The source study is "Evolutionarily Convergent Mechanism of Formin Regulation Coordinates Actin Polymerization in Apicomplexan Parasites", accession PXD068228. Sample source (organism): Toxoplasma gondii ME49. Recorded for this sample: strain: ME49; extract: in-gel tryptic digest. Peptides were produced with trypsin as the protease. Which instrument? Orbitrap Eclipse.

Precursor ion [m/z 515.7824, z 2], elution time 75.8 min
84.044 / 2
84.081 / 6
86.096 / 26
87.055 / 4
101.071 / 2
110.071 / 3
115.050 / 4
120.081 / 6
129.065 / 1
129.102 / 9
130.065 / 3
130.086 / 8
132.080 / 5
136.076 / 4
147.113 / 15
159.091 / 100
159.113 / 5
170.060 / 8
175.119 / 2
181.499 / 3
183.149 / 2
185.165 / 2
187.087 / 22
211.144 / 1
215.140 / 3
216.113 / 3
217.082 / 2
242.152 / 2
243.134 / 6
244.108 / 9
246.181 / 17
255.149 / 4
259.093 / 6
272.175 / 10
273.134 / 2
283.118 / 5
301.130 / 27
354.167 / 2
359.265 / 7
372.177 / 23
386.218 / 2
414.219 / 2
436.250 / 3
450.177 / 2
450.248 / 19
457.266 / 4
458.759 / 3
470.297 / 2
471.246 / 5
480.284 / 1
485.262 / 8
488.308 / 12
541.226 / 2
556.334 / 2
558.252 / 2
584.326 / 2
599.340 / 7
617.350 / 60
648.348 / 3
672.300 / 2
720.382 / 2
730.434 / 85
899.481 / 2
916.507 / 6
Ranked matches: {"GGWIEEIVK": "confident"}
Molecular formula: C48H75N11O14 | Monoisotopic mass: 1029.5495 Da | Cleavages seen: 7 of 8 | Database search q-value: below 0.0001 | From protein: Small-subunit processome Utp12 domain-containing protein (TGME49_203370, S8F2W4) | Residues: 689-697 | Protein's organism: Toxoplasma gondii | Residues the ladder does not order: none
What each peak is: y1 at 147.11, y2 at 246.18, y3 at 359.27, y4 at 488.31, y5 at 617.35, y6 at 730.43, y7 at 916.51, y7^2 at 458.76, b2 at 115.05, b3 at 301.13, b6 at 672.30, y1-H2O at 129.10, y1-NH3 at 130.09, y4-H2O at 470.30, y5-H2O at 599.34, y7-NH3 at 899.48, y7-NH3^2 at 450.25, b3-H2O at 283.12, a2 at 87.06, a3 at 273.13, internal IE-CO at 215.14, internal GW-CO at 216.11, internal IE at 243.13, internal GW at 244.11, internal EE at 259.09, internal IEE-H2O at 354.17, internal IEE at 372.18, internal EEIV at 471.25, internal IEEI at 485.26, internal WIEE at 558.25, imm E-H2O at 84.04, imm K-NH3 at 84.08, imm L/I at 86.10, imm W at 159.09